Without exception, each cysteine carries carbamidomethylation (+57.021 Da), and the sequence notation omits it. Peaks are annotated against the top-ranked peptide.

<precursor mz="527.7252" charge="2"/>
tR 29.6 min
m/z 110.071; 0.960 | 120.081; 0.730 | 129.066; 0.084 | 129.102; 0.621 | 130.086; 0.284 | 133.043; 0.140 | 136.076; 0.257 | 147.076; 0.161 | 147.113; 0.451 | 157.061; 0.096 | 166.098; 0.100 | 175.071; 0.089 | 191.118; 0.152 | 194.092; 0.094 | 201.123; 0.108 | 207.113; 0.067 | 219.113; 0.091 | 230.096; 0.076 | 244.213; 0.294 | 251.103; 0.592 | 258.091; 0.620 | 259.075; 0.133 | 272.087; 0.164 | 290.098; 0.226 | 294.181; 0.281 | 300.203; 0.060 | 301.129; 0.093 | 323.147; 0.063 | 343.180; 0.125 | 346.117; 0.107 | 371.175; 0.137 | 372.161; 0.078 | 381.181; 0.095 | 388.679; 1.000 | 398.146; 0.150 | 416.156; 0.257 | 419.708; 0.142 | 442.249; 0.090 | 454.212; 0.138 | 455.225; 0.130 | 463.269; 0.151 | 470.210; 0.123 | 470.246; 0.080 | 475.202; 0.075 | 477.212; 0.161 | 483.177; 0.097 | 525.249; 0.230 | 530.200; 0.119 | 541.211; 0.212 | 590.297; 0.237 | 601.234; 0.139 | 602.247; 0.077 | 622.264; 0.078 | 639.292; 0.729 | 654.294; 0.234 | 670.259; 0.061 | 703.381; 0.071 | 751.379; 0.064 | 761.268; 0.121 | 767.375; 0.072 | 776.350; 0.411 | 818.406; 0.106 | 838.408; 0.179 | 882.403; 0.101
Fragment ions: y1 at 147.113 | y2 at 294.181 | y3 at 454.212 | y4 at 525.249 | y5 at 639.292 | y6 at 776.350 | y6 2+ at 388.679 | y7 2+ at 470.210 | b3 at 416.156 | b4 at 530.200 | b5 at 601.234 | b6 at 761.268 | y1-H2O at 129.102 | y1-NH3 at 130.086 | y5-NH3 at 622.264 | b3-H2O at 398.146 | a2 at 251.103 | int(YH) at 301.129 | int(HNA) at 323.147 | int(NAC) at 346.117 | int(HNAC) at 483.177 | Imm-H at 110.071 | Imm-F at 120.081 | Imm-C(cam) at 133.043 | Imm-Y at 136.076
Rank 1: DYHNACFK (confident, 99%)
Mods: only the fixed ones | Formula: C46H63N13O14S | Share of listed intensity explained: 61% | Bond coverage: 7 of 7 | From protein: LIM zinc finger domain containing protein (EHI_096420, C4LWF5) | Protein's organism: Entamoeba histolytica | Measured neutral mass: 1053.436 Da | Residues whose order the peaks leave open: none

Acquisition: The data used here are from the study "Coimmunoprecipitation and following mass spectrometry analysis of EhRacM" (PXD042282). Organism(s): Entamoeba histolytica HM-1:IMSS. Sample conditions: strain: HM-1:IMSS; material: trophozoites; genotype: HA-EhRacM overexpression; treatment: DSP crosslinking; medium: BIS medium; extract: anti-HA co-immunoprecipitation eluate. Cleavage enzyme: trypsin. The spectra were recorded on Orbitrap Fusion Lumos.